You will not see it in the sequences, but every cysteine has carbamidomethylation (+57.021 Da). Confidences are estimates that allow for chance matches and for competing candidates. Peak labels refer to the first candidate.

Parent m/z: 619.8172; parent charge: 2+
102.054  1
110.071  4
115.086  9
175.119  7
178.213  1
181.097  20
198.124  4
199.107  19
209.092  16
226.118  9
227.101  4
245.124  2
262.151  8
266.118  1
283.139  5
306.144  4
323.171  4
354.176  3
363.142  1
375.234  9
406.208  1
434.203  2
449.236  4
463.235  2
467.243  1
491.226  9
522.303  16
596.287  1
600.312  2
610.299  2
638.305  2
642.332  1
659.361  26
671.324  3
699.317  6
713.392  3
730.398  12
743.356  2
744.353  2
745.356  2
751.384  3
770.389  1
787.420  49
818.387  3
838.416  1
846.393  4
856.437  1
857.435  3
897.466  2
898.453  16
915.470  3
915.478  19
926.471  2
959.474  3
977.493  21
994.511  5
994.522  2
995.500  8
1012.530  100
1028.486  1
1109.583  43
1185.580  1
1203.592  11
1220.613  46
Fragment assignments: {"y(1)": 175.12, "y(2)": 262.15, "y(3)": 375.23, "y(4)": 522.30, "y(5)": 659.36, "y(6)": 730.40, "y(7)": 787.42, "y(8)": 915.48, "y(9)": 1012.53, "y(10)": 1109.58, "b(2)": 227.10, "y(2)-NH3": 245.12, "y(5)-NH3": 642.33, "y(7)-NH3": 770.39, "y(8)-H2O": 897.47, "y(8)-NH3": 898.45, "y(8)-H2O 2+": 449.24, "y(9)-H2O": 994.52, "y(9)-NH3": 995.50, "b(2)-H2O": 209.09, "b(3)-H2O": 306.14, "b(4)-H2O": 434.20, "b(5)-H2O": 491.23, "b(7)-H2O": 699.32, "b(8)-H2O": 846.39, "b(9)-H2O": 959.47, "a(1)": 102.05, "a(2)": 199.11, "int. PQ-CO": 198.12, "int. PQ": 226.12, "int. PQG": 283.14, "int. PPQ": 323.17, "int. PQGA": 354.18, "int. PQGAHF": 638.31, "Imm-H": 110.07}
Sequence: EPPQGAHFLSR
Conf.: high
Competing matches: -
Mass error: -0.4 ppm
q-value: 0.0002

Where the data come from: Experimental condition: material: cells. Enzymatic digestion was performed using trypsin. The measurements were made on Orbitrap Fusion Lumos.